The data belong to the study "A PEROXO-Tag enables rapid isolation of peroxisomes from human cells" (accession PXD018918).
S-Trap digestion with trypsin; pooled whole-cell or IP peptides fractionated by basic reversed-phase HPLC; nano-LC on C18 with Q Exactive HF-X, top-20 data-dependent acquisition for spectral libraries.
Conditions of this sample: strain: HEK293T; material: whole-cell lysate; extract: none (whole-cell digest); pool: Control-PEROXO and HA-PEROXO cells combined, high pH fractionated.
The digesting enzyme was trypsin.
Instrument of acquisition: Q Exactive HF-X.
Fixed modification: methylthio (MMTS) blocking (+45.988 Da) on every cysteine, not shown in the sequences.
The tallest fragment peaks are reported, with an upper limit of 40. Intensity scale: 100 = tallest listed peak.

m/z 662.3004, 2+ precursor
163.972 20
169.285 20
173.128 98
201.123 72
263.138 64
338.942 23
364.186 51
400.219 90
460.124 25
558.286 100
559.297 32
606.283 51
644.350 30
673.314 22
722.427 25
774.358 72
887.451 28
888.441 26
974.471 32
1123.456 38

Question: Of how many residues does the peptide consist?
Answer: Residue count: 12.

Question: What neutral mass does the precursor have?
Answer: With 1.00728 as the proton mass, (m/z − 1.00728) × 2 = 1322.586 Da.

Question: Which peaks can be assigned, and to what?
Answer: 558.286 is y5; 673.314 is y6 +D; 774.358 is y7 +T; 887.451 is y8 +I; 974.471 is y9 +S; 1123.456 is y10 +C; 201.123 is b2 +SL; 173.128 is a2

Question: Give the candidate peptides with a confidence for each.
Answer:
#1 SLCSITDPANEK, 99%

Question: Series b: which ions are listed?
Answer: b2.

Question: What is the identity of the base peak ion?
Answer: It is y5 at m/z 558.286: the last 5 residues (PANEK), charge 1+.

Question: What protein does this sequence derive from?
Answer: Rap1 GTPase-GDP dissociation stimulator 1 (RAP1GDS1, P52306), residues 142 to 153.

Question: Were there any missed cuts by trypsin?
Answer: There are none.